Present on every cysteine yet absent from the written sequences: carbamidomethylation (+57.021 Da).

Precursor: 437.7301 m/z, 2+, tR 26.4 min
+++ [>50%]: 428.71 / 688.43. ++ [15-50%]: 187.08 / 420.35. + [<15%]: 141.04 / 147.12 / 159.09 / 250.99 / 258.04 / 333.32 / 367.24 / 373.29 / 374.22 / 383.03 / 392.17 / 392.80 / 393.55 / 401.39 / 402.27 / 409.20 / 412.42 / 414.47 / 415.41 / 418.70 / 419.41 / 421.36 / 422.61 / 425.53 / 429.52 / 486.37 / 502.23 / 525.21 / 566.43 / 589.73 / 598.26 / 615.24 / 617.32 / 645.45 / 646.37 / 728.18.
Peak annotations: y1 at 147.12, a2 at 159.09, b2 at 187.08, b3 at 258.04, precursor-H2O^2 at 428.71, b6 at 615.24, y5 at 617.32, y6 at 688.43, b7 at 728.18
Rank 1: GEADEILK (99%)
PTMs: none
Chemical formula: C37H63N9O15
Monoisotopic mass: 873.4444 Da
Share of listed intensity explained: 62%
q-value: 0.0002

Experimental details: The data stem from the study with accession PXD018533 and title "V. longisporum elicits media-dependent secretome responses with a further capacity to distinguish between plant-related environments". The sample originates from Verticillium longisporum. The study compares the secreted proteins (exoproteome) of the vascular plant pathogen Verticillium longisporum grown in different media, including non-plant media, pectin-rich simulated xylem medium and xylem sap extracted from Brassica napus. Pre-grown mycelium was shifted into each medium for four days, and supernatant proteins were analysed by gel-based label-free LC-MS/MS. The proteins were cleaved with trypsin. The peptide ions were fragmented by CID; the mass spectrometer was LTQ Orbitrap Velos. Fragments were measured at unit resolution, so match them within 0.5 m/z.